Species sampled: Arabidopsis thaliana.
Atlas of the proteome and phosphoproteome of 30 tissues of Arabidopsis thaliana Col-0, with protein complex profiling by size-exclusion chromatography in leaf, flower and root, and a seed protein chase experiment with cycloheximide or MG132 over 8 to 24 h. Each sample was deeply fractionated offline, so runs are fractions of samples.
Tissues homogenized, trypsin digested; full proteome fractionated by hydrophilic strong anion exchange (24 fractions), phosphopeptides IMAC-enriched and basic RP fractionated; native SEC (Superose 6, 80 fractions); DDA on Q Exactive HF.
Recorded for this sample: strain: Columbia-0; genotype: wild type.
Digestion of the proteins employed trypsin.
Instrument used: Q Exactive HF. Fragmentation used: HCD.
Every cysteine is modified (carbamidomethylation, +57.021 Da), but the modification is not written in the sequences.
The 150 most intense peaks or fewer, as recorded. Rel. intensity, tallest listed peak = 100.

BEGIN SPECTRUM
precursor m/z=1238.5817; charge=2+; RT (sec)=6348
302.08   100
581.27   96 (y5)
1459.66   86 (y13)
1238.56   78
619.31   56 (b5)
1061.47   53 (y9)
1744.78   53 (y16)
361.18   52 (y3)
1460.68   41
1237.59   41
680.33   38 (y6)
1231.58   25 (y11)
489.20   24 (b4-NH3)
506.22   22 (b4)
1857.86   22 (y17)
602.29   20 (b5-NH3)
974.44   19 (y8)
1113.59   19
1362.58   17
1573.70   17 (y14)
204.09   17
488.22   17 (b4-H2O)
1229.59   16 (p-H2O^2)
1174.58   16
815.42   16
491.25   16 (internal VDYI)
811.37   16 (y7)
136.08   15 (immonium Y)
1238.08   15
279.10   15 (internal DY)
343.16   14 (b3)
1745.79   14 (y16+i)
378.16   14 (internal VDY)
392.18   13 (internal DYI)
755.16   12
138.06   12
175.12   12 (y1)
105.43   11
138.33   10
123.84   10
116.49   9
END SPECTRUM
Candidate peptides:
* QVDYILGNNPMGLSYMVGYGER, very strong, 99%
Calculated mass: 2475.1563 Da
Share of listed intensity explained: 64%
Bond coverage: 14 of 21
Protein match: Endoglucanase 24 (At4g39010, Q93YQ7)
Position in protein: 387-408
Organism: Arabidopsis thaliana
Neutral mass: 2475.149 Da
Residues whose order the peaks leave open: Q1-D3, G7-N8, P10-M11, G12-L13, G18-Y19, G20-E21